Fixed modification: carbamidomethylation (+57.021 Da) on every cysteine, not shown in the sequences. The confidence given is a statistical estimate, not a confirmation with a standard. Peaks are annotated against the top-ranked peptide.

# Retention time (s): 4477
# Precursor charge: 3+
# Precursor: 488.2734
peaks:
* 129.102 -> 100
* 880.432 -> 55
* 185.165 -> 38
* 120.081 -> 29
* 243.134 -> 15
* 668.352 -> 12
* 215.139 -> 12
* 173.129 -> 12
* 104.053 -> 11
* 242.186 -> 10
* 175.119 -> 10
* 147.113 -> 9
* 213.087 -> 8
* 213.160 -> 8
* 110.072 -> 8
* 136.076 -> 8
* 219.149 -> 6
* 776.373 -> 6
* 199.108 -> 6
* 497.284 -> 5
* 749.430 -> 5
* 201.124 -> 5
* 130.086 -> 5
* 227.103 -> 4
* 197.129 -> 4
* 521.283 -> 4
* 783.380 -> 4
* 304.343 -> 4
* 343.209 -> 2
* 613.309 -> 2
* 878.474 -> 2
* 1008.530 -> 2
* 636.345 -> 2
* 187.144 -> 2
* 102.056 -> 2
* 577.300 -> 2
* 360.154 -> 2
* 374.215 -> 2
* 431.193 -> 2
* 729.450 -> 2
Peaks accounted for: 102.056 [imm. E], 120.081 [imm. F], 175.119 [y1], 185.165 [a2], 213.160 [b2], 360.154 [internal-PDF], 374.215 [y3], 521.283 [y4], 668.352 [y5], 783.380 [y6], 880.432 [y7], 1008.530 [y8]
Best match: VLELKPDFFQAR, 0.99
Formula: C69H107N17O18; Theoretical neutral mass: 1461.7980 Da; Precursor mass error: +0.3 ppm; Cleavages seen: 8 of 11

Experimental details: Proteins were cut into peptides with trypsin. Spectra were acquired on Q Exactive.